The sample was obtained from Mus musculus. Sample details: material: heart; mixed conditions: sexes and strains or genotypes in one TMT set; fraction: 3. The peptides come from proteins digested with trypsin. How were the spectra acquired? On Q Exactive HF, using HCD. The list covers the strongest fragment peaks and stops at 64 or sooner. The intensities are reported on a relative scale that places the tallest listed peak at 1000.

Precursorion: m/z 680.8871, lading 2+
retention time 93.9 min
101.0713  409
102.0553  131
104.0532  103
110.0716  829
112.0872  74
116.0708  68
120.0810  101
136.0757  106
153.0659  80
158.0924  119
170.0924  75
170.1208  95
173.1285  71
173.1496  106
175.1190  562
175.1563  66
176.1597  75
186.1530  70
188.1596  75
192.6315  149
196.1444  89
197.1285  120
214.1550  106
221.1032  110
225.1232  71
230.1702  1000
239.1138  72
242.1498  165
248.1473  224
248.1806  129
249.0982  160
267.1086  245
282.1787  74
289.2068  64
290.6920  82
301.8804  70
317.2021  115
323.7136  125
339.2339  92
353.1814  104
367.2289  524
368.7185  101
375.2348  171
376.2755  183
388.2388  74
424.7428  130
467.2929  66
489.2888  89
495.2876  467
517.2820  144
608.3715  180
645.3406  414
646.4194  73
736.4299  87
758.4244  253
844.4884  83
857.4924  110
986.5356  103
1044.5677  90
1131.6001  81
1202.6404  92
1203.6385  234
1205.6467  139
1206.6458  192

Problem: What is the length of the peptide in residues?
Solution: A total of 10 residues.

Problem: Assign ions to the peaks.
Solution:
- y1, 175.1190
- y3, 375.2348
- y7, 844.4884
- y9, 1044.5677
- b1, 317.2021
- b2, 388.2388
- b3, 517.2820
- b4, 645.3406
- b5, 758.4244
- b6, 857.4924
- b7, 986.5356
- y1-NH3, 158.0924
- a1, 289.2068
- a3, 489.2888
- imm Q, 101.0713
- imm E, 102.0553
- imm R-NH3, 112.0872
- cleaved tag, 230.1702

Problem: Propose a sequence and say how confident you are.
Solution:
#1 (tmt)-SAEQIVESIR (99%)

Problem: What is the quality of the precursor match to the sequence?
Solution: The calculated m/z is 680.8853, so the error is +2.6 ppm.

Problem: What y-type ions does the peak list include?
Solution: y1, y3, y7 and y9.